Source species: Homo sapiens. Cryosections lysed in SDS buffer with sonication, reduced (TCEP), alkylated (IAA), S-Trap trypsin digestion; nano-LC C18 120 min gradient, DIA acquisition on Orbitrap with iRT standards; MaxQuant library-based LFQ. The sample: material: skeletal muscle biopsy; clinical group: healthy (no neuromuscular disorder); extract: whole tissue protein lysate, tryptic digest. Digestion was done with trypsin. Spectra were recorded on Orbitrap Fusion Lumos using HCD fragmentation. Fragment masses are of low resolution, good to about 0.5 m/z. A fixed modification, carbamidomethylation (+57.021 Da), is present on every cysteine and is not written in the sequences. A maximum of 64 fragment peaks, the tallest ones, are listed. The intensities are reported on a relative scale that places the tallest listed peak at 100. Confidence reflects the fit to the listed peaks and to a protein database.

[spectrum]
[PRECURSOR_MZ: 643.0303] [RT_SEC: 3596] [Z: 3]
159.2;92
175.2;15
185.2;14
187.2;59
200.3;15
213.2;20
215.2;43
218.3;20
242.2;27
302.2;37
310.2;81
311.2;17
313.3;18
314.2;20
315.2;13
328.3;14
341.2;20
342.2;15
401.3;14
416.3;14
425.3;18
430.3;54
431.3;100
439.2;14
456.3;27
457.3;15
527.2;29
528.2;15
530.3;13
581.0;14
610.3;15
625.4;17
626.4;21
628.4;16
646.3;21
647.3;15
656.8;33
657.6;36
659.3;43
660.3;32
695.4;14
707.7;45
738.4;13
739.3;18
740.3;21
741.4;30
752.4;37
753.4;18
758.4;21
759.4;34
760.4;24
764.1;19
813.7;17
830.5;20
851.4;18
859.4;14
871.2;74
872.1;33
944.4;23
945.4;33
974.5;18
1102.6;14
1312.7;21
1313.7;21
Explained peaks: {"y(6)": 646.3, "y(8)": 859.4, "y(8)++": 430.3, "y(9)": 974.5, "y(10)": 1102.6, "y(12)": 1312.7, "y(12)++": 656.8, "y(13)++": 707.7, "y(14)++": 764.1, "y(15)++": 813.7, "y(16)++": 871.2, "b(2)": 187.2, "b(3)": 302.2, "b(4)": 401.3, "y(4)-H2O": 416.3, "y(5)-NH3": 530.3, "y(6)-H2O": 628.4, "a(2)": 159.2, "y(12) isotope": 1313.7}
Candidate: SVDVITPLKDVNVIEGTK
Assignment confidence: 99%
Modifications: none
Precursor mass error: +0.9 ppm
From protein: Titin (TTN, Q8WZ42)
Location: 2444-2461
Species: Homo sapiens
Stretches of unproven order: S1-V2, P7-L8, V11-N12, V13-K18